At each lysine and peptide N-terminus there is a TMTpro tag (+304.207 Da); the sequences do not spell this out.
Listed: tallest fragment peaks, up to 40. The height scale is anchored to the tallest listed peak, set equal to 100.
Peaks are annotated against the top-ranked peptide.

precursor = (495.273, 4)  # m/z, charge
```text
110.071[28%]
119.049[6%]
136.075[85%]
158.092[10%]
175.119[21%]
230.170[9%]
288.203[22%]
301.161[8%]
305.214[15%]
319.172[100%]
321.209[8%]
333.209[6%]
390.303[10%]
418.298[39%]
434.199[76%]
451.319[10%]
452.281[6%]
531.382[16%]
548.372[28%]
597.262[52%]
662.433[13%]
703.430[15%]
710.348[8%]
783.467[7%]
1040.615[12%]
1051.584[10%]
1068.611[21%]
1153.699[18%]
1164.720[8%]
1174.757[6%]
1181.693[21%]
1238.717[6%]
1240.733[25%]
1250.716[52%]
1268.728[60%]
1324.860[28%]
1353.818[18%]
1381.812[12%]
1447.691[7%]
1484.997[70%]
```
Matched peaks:
319.172,y3
136.075,immonium Y
434.199,y4
1268.728,b8
597.262,y5
1250.716,b8-H2O
418.298,b1
110.071,immonium H
1240.733,a8
1181.693,b7
1068.611,b6
175.119,y1
1353.818,a9
1153.699,a7
531.382,b2
305.214,intact tag
1381.812,b9
1040.615,a6
158.092,y1-NH3
390.303,a1
1051.584,b6-NH3
710.348,y6
301.161,y3-H2O
1447.691,y12
783.467,b4
Hits:
- LIHDRELSLYDGSR: firm
Modified residues: only the fixed ones
Theoretical neutral mass: 1977.0604 Da
Backbone bonds with an ion: 10 of 13
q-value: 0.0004
From protein: von Willebrand factor A domain-containing protein 8 (Vwa8, Q8CC88)
Position in protein: 529-542
Species: Mus musculus
Observed mass: 1977.063 Da

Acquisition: The sample originates from Mus musculus. Sample conditions: strain: C57BL/6J; genotype: wild type; mixed in run: ages 6, 15, 24 and 30 months. Proteins were subjected to digestion with trypsin. Data acquired on Orbitrap Fusion Lumos.